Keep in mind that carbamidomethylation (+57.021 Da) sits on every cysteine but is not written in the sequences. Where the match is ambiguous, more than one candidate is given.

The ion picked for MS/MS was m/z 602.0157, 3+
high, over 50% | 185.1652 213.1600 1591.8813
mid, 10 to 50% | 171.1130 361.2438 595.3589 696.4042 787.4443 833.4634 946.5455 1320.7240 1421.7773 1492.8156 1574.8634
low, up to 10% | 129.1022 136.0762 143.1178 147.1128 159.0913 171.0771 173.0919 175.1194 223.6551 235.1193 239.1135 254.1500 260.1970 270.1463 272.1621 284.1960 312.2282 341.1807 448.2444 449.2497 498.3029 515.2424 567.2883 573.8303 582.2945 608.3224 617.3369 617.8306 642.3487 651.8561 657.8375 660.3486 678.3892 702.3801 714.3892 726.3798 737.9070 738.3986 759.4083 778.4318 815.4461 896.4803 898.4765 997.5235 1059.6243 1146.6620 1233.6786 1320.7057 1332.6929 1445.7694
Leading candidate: VIVATSSSLLHTPHTLK
Confidence: 0.99
PTMs: none
Formula: C81H138N22O24
Calculated mass: 1803.0254 Da
Precursor mass error: -0.1 ppm
Intensity explained: 90%
Bonds covered: 14 of 16
Source protein: 5-methyltetrahydropteroyltriglutamate--homocysteine S-methyltransferase (BJF96_g7492, A0A2J8FR33)
Residues: 323-339
Species: Verticillium dahliae
Measured neutral mass: 1803.025 Da
Peak assignments: 185.1652 [a2]; 1591.8813 [y15]; 213.1600 [b2]; 1492.8156 [y14]; 595.3589 [y5]; 1421.7773 [y13]; 833.4634 [y7]; 696.4042 [y6]; 946.5455 [y8]; 787.4443 [y15-18^2]; 171.1130 [int. VA]; 1574.8634 [y15-17]; 361.2438 [y3]; 1320.7240 [y12]; 312.2282 [b3]; 737.9070 [y14-18^2]; 815.4461 [y7-18]; 143.1178 [int. VA-28]; 260.1970 [y2]; 702.3801 [y13-18^2]; 129.1022 [y1-18]; 173.0919 [int. AT]; 1146.6620 [y10]; 147.1128 [y1]; 738.3986 [y14-17^2]; 1059.6243 [y9]; 678.3892 [y6-18]; 272.1621 [int. VAT]; 498.3029 [y4]; 573.8303 [y10^2]; 235.1193 [int. PH]; 254.1500 [int. VAT-18]; 651.8561 [y12-18^2]; 239.1135 [int. HT]; 284.1960 [int. IVA]; 449.2497 [int. LHTP]

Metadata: Sample origin: Verticillium dahliae JR2. Recorded for this sample: strain: JR2; material: mycelium; medium: simulated xylem medium; time: 2 days; extract: GFP pull-down eluate. Digest: trypsin. Recorded on Q Exactive HF. Where isotope peaks gave a fragment's charge, it was converted to its singly charged m/z.